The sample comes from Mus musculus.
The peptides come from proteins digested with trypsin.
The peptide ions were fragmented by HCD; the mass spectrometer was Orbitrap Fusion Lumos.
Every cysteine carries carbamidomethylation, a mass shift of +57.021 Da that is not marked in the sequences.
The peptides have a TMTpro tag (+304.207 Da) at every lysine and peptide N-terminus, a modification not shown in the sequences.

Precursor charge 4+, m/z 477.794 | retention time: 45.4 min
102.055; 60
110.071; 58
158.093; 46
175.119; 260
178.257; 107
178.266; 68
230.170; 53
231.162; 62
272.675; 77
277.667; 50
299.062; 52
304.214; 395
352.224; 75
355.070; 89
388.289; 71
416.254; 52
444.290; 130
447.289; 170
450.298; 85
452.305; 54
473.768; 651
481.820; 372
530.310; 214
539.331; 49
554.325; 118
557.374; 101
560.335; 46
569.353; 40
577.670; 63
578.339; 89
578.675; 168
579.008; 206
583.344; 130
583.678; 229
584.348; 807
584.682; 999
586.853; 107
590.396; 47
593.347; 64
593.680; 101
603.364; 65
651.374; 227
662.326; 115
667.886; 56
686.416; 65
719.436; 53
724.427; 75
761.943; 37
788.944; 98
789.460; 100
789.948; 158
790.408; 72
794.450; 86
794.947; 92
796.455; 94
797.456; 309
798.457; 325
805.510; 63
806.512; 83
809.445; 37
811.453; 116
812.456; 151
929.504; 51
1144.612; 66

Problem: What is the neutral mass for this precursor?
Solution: 1907.147 Da, from (m/z − 1.00728) × 4.

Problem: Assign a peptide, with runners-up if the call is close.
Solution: RIEQDLLEKR - confident

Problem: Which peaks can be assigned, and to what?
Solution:
102.06 → imm. E
158.09 → y1-NH3
175.12 → y1
231.16 → b1++
304.21 → y2++
352.22 → b3++
416.25 → b4++
473.77 → b5++
481.82 → y5++
530.31 → b6++
539.33 → y6++
557.37 → b2-NH3
578.34 → b7-NH3++
586.85 → b7++
590.40 → y2-NH3
603.36 → y7++
651.37 → b8++
667.89 → y8++
686.42 → b3-NH3
719.44 → y3-NH3
724.43 → y9++
929.50 → b5-NH3

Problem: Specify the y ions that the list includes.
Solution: y1, y2, y5, y6, y7, y8 and y9.

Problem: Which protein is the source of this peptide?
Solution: Nexilin (Nexn, Q7TPW1), residues 64 to 73.